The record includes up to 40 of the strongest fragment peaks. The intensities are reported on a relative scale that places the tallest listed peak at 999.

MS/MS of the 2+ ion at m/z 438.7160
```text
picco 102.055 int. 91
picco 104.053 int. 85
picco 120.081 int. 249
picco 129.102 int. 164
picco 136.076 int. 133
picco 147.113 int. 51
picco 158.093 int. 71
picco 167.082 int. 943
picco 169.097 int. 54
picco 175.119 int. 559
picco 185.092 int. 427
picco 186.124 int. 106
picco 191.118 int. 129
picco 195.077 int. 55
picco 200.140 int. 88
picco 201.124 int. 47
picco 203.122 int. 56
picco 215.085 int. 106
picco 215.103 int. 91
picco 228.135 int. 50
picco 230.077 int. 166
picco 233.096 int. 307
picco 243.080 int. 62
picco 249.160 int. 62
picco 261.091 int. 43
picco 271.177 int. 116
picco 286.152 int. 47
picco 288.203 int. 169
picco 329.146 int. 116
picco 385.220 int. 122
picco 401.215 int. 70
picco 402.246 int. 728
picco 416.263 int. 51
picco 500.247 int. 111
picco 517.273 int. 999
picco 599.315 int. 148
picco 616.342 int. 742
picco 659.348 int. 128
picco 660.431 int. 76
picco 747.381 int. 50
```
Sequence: EMVDNIR (0.99)
Modified residues: none
Calculated monoisotopic mass: 875.4171 Da
Error: +0.4 ppm
Share of listed intensity explained: 62%
Cleavages seen: 6 of 6
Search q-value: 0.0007
Taxon: Fusobacterium nucleatum
Precursor neutral mass: 875.417 Da
Peak assignments: y1 at 175.119; y2 at 288.203; y3 at 402.246; y4 at 517.273; y5 at 616.342; y6 at 747.381; b2 at 261.091; y1-NH3 at 158.093; y2-NH3 at 271.177; y3-NH3 at 385.220; y4-NH3 at 500.247; y5-NH3 at 599.315; b2-H2O at 243.080; a1 at 102.055; a2 at 233.096; int NI-CO at 200.140; int VD at 215.103; int NI at 228.135; int DN at 230.077; int VDN at 329.146; immonium M at 104.053

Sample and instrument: The sample was prepared from Fusobacterium nucleatum subsp. nucleatum ATCC 23726. Experimental condition: strain: ATCC 23726; material: cells; genome: NZ_CP028109.1. Peptides were produced with trypsin as the protease. Acquired on Orbitrap Fusion with HCD.